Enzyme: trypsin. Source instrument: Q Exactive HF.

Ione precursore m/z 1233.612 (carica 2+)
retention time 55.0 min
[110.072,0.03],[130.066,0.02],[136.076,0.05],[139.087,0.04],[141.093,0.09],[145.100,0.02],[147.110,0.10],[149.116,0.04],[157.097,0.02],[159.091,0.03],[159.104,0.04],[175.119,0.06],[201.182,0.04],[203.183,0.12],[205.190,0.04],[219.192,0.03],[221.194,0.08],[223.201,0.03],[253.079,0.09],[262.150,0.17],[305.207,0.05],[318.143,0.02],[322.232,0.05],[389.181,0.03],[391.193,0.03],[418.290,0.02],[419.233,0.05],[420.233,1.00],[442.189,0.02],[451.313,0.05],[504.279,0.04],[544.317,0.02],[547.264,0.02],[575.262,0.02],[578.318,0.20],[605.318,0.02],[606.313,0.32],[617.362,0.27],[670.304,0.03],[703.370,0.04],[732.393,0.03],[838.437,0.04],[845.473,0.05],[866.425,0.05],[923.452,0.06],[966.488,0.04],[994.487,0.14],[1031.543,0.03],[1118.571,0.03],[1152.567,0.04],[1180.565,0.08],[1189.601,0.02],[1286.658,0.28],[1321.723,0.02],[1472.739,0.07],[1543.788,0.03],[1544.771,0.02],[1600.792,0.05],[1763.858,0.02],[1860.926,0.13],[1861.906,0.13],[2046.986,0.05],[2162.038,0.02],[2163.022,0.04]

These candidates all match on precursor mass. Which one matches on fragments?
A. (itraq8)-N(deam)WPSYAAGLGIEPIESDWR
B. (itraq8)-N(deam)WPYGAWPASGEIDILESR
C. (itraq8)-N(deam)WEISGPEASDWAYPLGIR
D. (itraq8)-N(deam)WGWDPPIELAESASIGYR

B
Count of matched b and y ions: 8 for A, 24 for B, 6 for C and 6 for D.

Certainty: near certain
Ion assignments: 136.076 [Y immonium] | 159.091 [W immonium] | 175.119 [y1] | 262.150 [y2] | 318.143 [int. PYG] | 389.181 [int. PYGA] | 391.193 [y3] | 420.233 [b1] | 442.189 [int. PASGE] | 504.279 [y4] | 575.262 [int. PYGAW] | 578.318 [a2] | 606.313 [b2] | 617.362 [y5] | 703.370 [b3] | 732.393 [y6] | 838.437 [a4] | 845.473 [y7] | 866.425 [b4] | 923.452 [b5] | 994.487 [b6] | 1031.543 [y9] | 1118.571 [y10] | 1180.565 [b7] | 1189.601 [y11] | 1286.658 [y12] | 1472.739 [y13] | 1543.788 [y14] | 1600.792 [y15] | 1763.858 [y16] | 1860.926 [y17] | 2046.986 [y18]